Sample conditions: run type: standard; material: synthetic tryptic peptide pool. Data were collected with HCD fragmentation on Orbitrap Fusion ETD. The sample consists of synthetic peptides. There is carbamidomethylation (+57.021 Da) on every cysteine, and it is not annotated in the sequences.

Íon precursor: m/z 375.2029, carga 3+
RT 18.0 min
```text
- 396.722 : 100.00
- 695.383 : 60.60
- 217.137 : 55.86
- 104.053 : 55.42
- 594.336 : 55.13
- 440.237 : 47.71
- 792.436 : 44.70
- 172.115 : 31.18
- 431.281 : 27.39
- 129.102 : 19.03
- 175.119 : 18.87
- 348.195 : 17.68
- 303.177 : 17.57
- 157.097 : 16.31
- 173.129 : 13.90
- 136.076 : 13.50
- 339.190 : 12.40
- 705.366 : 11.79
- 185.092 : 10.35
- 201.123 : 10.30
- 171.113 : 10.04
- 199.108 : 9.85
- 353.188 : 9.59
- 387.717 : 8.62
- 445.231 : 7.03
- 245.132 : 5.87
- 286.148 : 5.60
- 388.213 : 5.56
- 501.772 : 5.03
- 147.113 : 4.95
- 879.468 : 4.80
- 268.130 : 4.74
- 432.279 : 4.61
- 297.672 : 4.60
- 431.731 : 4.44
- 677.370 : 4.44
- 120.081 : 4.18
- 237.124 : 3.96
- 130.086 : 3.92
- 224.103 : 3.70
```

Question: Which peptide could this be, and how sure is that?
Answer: {"MLSPTYKQR": "confident, 99%"}

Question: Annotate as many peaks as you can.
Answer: 396.722 -> y6++ | 695.383 -> y5 | 217.137 -> a2 | 104.053 -> immonium M | 594.336 -> y4 | 440.237 -> y7++ | 792.436 -> y6 | 175.119 -> y1 | 348.195 -> y5++ | 303.177 -> y2 | 157.097 -> internal-SP-CO | 173.129 -> internal-LS-CO | 136.076 -> immonium Y | 339.190 -> y5-H2O++ | 185.092 -> internal-SP | 201.123 -> internal-LS | 171.113 -> internal-PT-CO | 199.108 -> internal-PT | 387.717 -> y6-H2O++ | 245.132 -> b2 | 286.148 -> y2-NH3 | 388.213 -> y6-NH3++ | 879.468 -> y7 | 297.672 -> y4++ | 677.370 -> y5-H2O

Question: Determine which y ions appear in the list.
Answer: y1, y2, y4, y5, y6 and y7.